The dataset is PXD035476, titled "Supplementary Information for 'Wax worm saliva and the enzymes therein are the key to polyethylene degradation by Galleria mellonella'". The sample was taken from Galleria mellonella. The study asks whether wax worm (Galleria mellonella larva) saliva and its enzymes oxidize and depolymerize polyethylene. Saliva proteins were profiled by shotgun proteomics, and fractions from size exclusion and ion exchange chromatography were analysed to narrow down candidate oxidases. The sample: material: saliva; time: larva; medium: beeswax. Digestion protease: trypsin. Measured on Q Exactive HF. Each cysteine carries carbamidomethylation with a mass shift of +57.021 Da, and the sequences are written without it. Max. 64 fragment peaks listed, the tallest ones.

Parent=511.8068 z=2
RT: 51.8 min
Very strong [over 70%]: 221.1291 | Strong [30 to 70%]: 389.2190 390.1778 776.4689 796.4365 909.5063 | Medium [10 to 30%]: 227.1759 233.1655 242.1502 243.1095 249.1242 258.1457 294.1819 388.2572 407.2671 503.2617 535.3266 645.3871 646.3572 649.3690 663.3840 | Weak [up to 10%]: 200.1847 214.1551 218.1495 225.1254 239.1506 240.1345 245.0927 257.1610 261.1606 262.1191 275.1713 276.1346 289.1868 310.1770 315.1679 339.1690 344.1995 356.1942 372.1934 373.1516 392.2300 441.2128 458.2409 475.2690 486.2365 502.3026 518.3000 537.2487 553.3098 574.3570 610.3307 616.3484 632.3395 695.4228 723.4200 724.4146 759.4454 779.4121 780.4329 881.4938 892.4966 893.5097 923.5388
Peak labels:
294.1819	y2
407.2671	y3
535.3266	y4
649.3690	y5
796.4365	y6
227.1759	b2
616.3484	b5
518.3000	y4-NH3
632.3395	y5-NH3
779.4121	y6-NH3
892.4966	y7-NH3
356.1942	internal NQL
389.2190	internal QLF
390.1778	internal FNQ
503.2617	internal LFNQ
Shortlist:
1) ILFNQLFK [0.99]
Modified residues: none
Chemical formula: C51H79N11O11
Calculated mass: 1021.5961 Da
Error: +2.9 ppm
Matched intensity: 35%
Bonds covered: 5 of 7
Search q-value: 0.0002
Protein's organism: Galleria mellonella
Precursor neutral mass: 1021.599 Da